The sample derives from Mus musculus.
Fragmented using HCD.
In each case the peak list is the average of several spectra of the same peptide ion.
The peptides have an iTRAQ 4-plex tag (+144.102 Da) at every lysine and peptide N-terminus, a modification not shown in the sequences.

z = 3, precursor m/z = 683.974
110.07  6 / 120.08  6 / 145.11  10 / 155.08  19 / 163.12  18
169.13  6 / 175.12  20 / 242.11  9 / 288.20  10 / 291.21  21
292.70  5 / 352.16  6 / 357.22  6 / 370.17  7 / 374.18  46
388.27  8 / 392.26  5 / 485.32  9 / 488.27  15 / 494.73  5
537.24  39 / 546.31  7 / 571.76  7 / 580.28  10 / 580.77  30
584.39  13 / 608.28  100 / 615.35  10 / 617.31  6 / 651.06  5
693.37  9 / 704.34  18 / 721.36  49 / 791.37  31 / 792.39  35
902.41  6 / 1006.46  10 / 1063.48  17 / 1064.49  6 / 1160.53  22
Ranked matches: {"GGDYALAPGSQSSEMS[Phospho]LR": "99%"}
Elemental formula: C79[13C]3H133N23[15N]O33PS
Matched intensity: 78%
Bond coverage: 7 of 17
Order not shown by the fragments: G1-D3, P8-S16
Fragment matches: 145.11 tag ion | 155.08 int PG | 175.12 y1 | 242.11 int PGS | 288.20 y2 | 357.22 y3-H3PO4 | 370.17 int PGSQ | 374.18 b3 | 488.27 y4-H3PO4 | 537.24 b4 | 580.28 a5 | 580.77 y11-H3PO4++ | 608.28 b5 | 617.31 y5-H3PO4 | 693.37 a6 | 704.34 y6-H3PO4 | 721.36 b6 | 791.37 y7-H3PO4 | 792.39 b7 | 1006.46 y9-H3PO4 | 1063.48 y10-H3PO4 | 1064.49 y10-H3PO4 M+1 | 1160.53 y11-H3PO4